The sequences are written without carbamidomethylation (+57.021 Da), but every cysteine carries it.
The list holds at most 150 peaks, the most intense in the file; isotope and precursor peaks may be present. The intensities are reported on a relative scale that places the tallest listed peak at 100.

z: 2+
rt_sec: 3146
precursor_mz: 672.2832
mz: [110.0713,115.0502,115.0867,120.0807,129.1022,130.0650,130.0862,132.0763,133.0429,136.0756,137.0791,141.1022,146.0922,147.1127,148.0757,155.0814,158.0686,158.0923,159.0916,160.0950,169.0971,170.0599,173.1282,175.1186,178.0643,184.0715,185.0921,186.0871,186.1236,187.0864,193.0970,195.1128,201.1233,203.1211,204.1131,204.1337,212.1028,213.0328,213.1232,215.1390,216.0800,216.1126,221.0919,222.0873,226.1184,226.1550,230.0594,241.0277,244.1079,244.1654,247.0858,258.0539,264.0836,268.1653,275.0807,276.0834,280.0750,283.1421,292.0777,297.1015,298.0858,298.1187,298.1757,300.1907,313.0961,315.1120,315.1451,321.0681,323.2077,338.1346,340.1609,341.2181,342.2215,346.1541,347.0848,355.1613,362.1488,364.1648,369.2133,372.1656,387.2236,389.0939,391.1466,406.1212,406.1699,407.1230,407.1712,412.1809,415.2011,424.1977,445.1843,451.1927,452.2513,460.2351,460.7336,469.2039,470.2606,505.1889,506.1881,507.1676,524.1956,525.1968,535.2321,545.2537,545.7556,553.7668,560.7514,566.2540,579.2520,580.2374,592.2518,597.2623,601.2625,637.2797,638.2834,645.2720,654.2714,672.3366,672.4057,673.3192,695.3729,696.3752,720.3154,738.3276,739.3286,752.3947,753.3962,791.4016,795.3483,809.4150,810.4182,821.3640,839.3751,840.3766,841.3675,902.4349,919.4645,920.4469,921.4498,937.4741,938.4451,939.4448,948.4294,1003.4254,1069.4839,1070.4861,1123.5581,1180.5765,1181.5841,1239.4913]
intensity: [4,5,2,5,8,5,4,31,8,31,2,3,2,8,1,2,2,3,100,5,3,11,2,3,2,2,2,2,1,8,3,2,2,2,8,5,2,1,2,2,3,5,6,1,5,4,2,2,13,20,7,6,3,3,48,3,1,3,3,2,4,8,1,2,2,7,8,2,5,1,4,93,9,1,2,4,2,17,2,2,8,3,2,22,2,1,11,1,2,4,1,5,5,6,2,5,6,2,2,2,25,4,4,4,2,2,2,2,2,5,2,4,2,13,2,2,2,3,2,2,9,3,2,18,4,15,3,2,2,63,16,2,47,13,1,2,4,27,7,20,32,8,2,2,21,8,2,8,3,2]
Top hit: NCMVTTLCCGK
Certainty: very high
Close rivals: none found
Precursor error: +1.2 ppm; Explained intensity: 31%; Measured neutral mass: 1342.552 Da; Residues whose order the peaks leave open: N1-C2
Identified fragments:
129.1022  y(1)-H2O
130.0862  y(1)-NH3
133.0429  immonium C(cam)
147.1127  y(1)
186.1236  y(2)-H2O
204.1337  y(2)
247.0858  a(2)
258.0539  b(2)-NH3
275.0807  b(2)
276.0834  b(2)+i
346.1541  y(3)-H2O
364.1648  y(3)
389.0939  b(3)-NH3
391.1466  internal CMV
406.1212  b(3)
407.1230  b(3)+i
505.1889  b(4)
506.1881  y(4)-H2O
507.1676  y(4)-NH3
524.1956  y(4)
525.1968  y(4)+i
637.2797  y(5)
638.2834  y(5)+i
720.3154  y(6)-H2O
738.3276  y(6)
739.3286  y(6)+i
821.3640  y(7)-H2O
839.3751  y(7)
840.3766  y(7)+i
938.4451  y(8)
939.4448  y(8)+i
1069.4839  y(9)
1070.4861  y(9)+i

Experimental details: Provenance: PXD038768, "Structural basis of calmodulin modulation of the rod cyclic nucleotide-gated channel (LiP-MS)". organism=Bos taurus. Sample details: material: rod outer segment membranes. Proteins were proteolysed with trypsin. Which instrument and fragmentation? Orbitrap Exploris 480 and HCD.